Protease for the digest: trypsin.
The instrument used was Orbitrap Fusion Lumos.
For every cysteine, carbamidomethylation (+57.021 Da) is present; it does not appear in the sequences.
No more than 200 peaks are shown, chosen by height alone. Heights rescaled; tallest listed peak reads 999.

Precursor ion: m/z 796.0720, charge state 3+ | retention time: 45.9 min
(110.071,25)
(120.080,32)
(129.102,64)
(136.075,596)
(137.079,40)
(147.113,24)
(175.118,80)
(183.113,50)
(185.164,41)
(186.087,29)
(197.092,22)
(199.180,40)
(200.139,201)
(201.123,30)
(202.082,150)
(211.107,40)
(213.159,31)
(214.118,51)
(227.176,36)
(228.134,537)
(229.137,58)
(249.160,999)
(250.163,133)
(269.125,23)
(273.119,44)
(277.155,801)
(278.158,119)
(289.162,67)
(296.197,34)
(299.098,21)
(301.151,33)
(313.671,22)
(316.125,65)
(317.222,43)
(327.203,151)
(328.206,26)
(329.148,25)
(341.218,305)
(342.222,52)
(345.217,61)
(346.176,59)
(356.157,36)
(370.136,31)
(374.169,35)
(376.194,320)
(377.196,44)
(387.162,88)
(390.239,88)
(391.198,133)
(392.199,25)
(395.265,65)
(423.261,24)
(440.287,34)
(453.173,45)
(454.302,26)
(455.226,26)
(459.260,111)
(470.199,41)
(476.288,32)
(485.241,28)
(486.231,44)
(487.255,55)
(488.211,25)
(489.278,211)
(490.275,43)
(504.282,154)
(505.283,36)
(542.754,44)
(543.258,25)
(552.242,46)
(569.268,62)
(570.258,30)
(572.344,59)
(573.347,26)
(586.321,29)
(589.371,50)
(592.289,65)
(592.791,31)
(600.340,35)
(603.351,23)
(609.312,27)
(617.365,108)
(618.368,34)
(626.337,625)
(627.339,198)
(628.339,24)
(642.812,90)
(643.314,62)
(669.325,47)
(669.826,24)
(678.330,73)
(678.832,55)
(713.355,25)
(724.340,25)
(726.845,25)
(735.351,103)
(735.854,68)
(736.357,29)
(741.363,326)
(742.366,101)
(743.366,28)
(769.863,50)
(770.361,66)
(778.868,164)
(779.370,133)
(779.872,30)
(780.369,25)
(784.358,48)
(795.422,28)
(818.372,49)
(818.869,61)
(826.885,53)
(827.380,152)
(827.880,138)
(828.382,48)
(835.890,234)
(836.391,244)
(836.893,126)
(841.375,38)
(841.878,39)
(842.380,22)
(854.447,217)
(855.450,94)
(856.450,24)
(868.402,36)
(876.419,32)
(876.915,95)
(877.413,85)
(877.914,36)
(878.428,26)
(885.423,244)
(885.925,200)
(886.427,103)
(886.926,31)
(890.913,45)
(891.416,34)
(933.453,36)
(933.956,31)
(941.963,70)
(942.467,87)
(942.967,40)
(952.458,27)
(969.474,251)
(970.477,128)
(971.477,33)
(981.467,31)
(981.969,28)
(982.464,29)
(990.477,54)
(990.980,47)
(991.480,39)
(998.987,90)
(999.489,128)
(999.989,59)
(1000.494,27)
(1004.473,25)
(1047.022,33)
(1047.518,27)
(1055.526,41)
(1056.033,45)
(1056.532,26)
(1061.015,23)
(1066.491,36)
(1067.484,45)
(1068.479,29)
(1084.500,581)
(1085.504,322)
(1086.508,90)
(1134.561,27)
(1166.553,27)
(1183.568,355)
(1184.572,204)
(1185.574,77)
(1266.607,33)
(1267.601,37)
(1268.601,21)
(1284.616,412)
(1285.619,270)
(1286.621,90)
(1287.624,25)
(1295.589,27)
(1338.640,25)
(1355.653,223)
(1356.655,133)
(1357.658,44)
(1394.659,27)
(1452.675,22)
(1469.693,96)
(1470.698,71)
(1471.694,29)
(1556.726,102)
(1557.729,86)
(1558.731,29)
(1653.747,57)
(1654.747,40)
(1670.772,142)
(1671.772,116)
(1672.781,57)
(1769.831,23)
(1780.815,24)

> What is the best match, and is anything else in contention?
1) YLINLVNSNATVDDIDHLSNR - 99%

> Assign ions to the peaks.
* 175.118 = y1
* 289.162 = y2
* 376.194 = y3
* 489.278 = y4
* 626.337 = y5
* 313.671 = y5(2+)
* 741.363 = y6
* 854.447 = y7
* 969.474 = y8
* 485.241 = y8(2+)
* 1084.500 = y9
* 542.754 = y9(2+)
* 1183.568 = y10
* 592.289 = y10(2+)
* 1284.616 = y11
* 642.812 = y11(2+)
* 1355.653 = y12
* 678.330 = y12(2+)
* 1469.693 = y13
* 735.351 = y13(2+)
* 1556.726 = y14
* 778.868 = y14(2+)
* 1670.772 = y15
* 835.890 = y15(2+)
* 1769.831 = y16
* 885.423 = y16(2+)
* 941.963 = y17(2+)
* 998.987 = y18(2+)
* 1055.526 = y19(2+)
* 277.155 = b2
* 390.239 = b3
* 504.282 = b4
* 617.365 = b5
* 609.312 = y5-17
* 724.340 = y6-17
* 1066.491 = y9-18
* 1067.484 = y9-17
* 1166.553 = y10-17
* 1266.607 = y11-18
* 1267.601 = y11-17
* 669.325 = y12-18(2+)
* 1452.675 = y13-17
* 726.845 = y13-17(2+)
* 769.863 = y14-18(2+)
* 770.361 = y14-17(2+)
* 1653.747 = y15-17
* 826.885 = y15-18(2+)
* 827.380 = y15-17(2+)
* 876.419 = y16-18(2+)
* 876.915 = y16-17(2+)
* 933.453 = y17-17(2+)
* 990.477 = y18-17(2+)
* 1047.022 = y19-17(2+)
* 487.255 = b4-17
* 600.340 = b5-17
* 249.160 = a2
* 476.288 = a4
* 589.371 = a5
* 183.113 = int. TV-18
* 185.164 = int. LV-28
* 186.087 = int. NA
* 199.180 = int. LI-28
* 200.139 = int. IN-28
* 201.123 = int. TV
* 202.082 = int. NS
* 213.159 = int. LV
* 214.118 = int. VN
* 227.176 = int. LI
* 228.134 = int. IN
* 273.119 = int. SNA
* 301.151 = int. VNS
* 316.125 = int. NSN
* 327.203 = int. NLV
* 341.218 = int. LIN
* 374.169 = int. SNAT
* 387.162 = int. NSNA
* 440.287 = int. INLV
* 454.302 = int. LINL
* 110.071 = immonium H
* 136.075 = immonium Y
* 137.079 = immonium Y isotope
* 229.137 = int. IN isotope
* 250.163 = a2 isotope
* 278.158 = b2 isotope
* 328.206 = int. NLV isotope
* 342.222 = int. LIN isotope
* 377.196 = y3 isotope
* 505.283 = b4 isotope
* 543.258 = y9(2+) isotope
* 592.791 = y10(2+) isotope
* 618.368 = b5 isotope
* 627.339 = y5 isotope
* 628.339 = y5 2nd isotope
* 643.314 = y11(2+) isotope
* 669.826 = y12-18(2+) isotope
* 678.832 = y12(2+) isotope
* 735.854 = y13(2+) isotope
* 736.357 = y13(2+) 2nd isotope
* 742.366 = y6 isotope
* 743.366 = y6 2nd isotope
* 779.370 = y14(2+) isotope
* 779.872 = y14(2+) 2nd isotope
* 780.369 = y14(2+) 3rd isotope
* 827.880 = y15-17(2+) isotope
* 828.382 = y15-17(2+) 2nd isotope
* 836.391 = y15(2+) isotope
* 836.893 = y15(2+) 2nd isotope
* 855.450 = y7 isotope
* 856.450 = y7 2nd isotope
* 877.413 = y16-17(2+) isotope
* 877.914 = y16-17(2+) 2nd isotope
* 885.925 = y16(2+) isotope
* 886.427 = y16(2+) 2nd isotope
* 886.926 = y16(2+) 3rd isotope
* 933.956 = y17-17(2+) isotope
* 942.467 = y17(2+) isotope
* 942.967 = y17(2+) 2nd isotope
* 970.477 = y8 isotope
* 971.477 = y8 2nd isotope
* 990.980 = y18-17(2+) isotope
* 991.480 = y18-17(2+) 2nd isotope
* 999.489 = y18(2+) isotope
* 999.989 = y18(2+) 2nd isotope
* 1000.494 = y18(2+) 3rd isotope
* 1047.518 = y19-17(2+) isotope
* 1056.033 = y19(2+) isotope
* 1056.532 = y19(2+) 2nd isotope
* 1068.479 = y9-17 isotope
* 1085.504 = y9 isotope
* 1086.508 = y9 2nd isotope
* 1184.572 = y10 isotope
* 1185.574 = y10 2nd isotope
* 1268.601 = y11-17 isotope
* 1285.619 = y11 isotope
* 1286.621 = y11 2nd isotope
* 1287.624 = y11 3rd isotope
* 1356.655 = y12 isotope
* 1357.658 = y12 2nd isotope
* 1470.698 = y13 isotope
* 1471.694 = y13 2nd isotope
* 1557.729 = y14 isotope
* 1558.731 = y14 2nd isotope
* 1654.747 = y15-17 isotope
* 1671.772 = y15 isotope
* 1672.781 = y15 2nd isotope

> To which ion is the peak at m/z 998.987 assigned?
That peak, m/z 998.987, is y18(2+): the last 18 residues (NLVNSNATVDDIDHLSNR), charge 2+.

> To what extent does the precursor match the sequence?
The deviation from the calculated m/z of 796.0714 is +0.7 ppm.

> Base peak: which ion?
The ion at m/z 249.160 is a2, corresponding to the first 2 residues (YL), charge 1+, minus CO.

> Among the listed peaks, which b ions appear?
b2, b3, b4 and b5.